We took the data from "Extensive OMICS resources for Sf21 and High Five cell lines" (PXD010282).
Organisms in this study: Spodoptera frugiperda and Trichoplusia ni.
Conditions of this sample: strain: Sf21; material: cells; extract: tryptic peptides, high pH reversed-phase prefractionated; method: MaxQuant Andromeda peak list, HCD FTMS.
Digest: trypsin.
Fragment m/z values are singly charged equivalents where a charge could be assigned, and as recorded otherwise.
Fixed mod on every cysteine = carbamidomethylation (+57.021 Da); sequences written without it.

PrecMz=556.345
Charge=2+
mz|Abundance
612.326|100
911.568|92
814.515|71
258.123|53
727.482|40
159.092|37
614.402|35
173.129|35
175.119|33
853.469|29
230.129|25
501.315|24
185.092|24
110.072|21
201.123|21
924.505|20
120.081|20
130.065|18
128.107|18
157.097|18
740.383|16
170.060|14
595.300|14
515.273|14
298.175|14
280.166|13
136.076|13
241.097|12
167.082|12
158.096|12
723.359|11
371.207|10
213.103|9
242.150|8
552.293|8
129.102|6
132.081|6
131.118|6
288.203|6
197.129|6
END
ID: VTPSLLNVIR
Posterior probability: 99%
Chemical formula: C50H90N14O14; Intensity explained: 46%; Measured neutral mass: 1110.675 Da; Order not fixed by the main ion series: V1-T2, N7-V8
Fragment ions:
- 175.119: y_1
- 288.203: y_2
- 501.315: y_4
- 614.402: y_5
- 727.482: y_6
- 814.515: y_7
- 911.568: y_8
- 201.123: b_2
- 298.175: b_3
- 280.166: b_3-H2O
- 173.129: a_2
- 157.097: PS-CO internal
- 167.082: PS-H2O internal
- 185.092: PS internal